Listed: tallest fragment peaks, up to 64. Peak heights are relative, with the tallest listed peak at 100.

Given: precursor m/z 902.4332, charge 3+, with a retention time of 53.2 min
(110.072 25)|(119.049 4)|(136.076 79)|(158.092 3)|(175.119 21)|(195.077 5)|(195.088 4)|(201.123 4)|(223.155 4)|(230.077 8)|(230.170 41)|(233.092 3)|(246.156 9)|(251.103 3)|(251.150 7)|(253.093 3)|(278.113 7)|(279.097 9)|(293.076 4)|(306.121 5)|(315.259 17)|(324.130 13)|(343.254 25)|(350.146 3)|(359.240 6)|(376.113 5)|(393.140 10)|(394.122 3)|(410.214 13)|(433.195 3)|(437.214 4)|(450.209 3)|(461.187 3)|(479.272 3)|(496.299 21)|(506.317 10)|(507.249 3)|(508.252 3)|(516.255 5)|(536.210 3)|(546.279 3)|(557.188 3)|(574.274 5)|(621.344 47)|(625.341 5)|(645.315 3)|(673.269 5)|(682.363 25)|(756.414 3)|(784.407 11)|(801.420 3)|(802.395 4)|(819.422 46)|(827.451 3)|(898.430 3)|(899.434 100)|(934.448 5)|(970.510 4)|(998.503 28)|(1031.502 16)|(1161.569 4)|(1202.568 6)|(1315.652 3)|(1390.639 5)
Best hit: (tmt)-IYDYDVYNDLGNPDHGEHLAR [0.99]
Chemical formula: C117[13C]4H174N31[15N]O39
Share of listed intensity explained: 93%
Cleavages seen: 18 of 20
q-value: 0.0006
Annotated peaks: 899.43 = b_5 | 136.08 = imm. Y | 621.34 = b_3 | 819.42 = y_7 | 230.17 = intact tag | 998.50 = b_6 | 343.25 = b_1 | 682.36 = y_6 | 110.07 = imm. H | 496.30 = y_4 | 175.12 = y_1 | 315.26 = a_1 | 1031.50 = y_9 | 410.21 = y_7^2 | 324.13 = internal HGE | 784.41 = b_4 | 393.14 = internal YND | 506.32 = b_2 | 279.10 = internal YD | 246.16 = y_2 | 230.08 = internal ND | 251.15 = internal HL | 278.11 = internal YN | 359.24 = y_3 | 1202.57 = y_11 | 306.12 = internal HGE-H2O | 673.27 = internal PDHGEH | 934.45 = y_8 | 1390.64 = b_9 | 516.26 = y_9^2 | 625.34 = y_5 | 970.51 = a_6 | 437.21 = internal GEHL | 195.09 = internal HG | 1161.57 = b_7 | 802.40 = y_7-NH3 | 223.16 = internal HL-CO | 251.10 = internal YD-CO | 756.41 = a_4 | 536.21 = internal PDHGE | 158.09 = y_1-NH3 | 1315.65 = y_12 | 461.19 = internal HGEH | 479.27 = y_4-NH3 | 394.12 = internal DYD | 350.15 = internal PDH | 557.19 = internal YDYD | 507.25 = y_9-H2O^2 | 253.09 = internal DH

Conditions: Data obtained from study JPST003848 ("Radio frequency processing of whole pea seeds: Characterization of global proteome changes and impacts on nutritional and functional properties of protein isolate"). The sample comes from Lathyrus oleraceus subsp. oleraceus. Sample details: material: seed protein isolate. The digesting enzyme was trypsin. Acquisition details: instrument Q Exactive, fragmentation HCD.